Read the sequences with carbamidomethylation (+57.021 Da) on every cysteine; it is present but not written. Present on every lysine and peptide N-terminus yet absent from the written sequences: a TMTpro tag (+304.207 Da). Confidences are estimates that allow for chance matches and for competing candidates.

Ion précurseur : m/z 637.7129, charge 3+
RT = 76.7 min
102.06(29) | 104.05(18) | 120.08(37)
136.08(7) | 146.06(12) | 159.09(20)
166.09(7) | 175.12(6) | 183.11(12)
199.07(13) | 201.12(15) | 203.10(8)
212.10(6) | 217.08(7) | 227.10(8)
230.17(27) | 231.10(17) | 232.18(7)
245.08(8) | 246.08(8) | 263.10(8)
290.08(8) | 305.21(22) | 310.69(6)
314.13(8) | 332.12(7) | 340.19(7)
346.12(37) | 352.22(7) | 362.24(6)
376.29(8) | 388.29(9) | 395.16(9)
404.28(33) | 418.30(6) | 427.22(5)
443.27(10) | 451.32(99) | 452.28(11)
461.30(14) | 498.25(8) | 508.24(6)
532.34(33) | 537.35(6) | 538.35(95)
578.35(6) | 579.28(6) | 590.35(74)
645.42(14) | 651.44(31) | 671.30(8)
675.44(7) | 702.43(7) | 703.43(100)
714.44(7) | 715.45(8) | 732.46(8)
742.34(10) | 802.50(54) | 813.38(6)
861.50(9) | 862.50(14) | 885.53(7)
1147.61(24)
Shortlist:
1) GVELVTEDLISK (0.99)
Mods: only the fixed ones; Calculated monoisotopic mass: 1910.1221 Da; Precursor error: -2.8 ppm; Cleavages seen: 9 of 11; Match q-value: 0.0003
Peak annotations: imm E = 102.06, int(VT-H2O) = 183.11, int(VT) = 201.12, int(TE-CO) = 203.10, int(ED-CO) = 217.08, int(TE) = 231.10, int(ED) = 245.08, intact tag = 305.21, int(TED) = 346.12, b1+ = 362.24, y1+ = 451.32, b2+ = 461.30, y2+ = 538.35, b3+ = 590.35, y3+ = 651.44, a4+ = 675.44, b4+ = 703.43, b5+ = 802.50, b6-H2O+ = 885.53, b8+ = 1147.61

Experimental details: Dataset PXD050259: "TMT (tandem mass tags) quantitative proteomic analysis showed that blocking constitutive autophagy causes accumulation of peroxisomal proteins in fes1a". Sample origin: Arabidopsis thaliana. Enzyme: trypsin. Data were collected with HCD fragmentation on Q Exactive HF.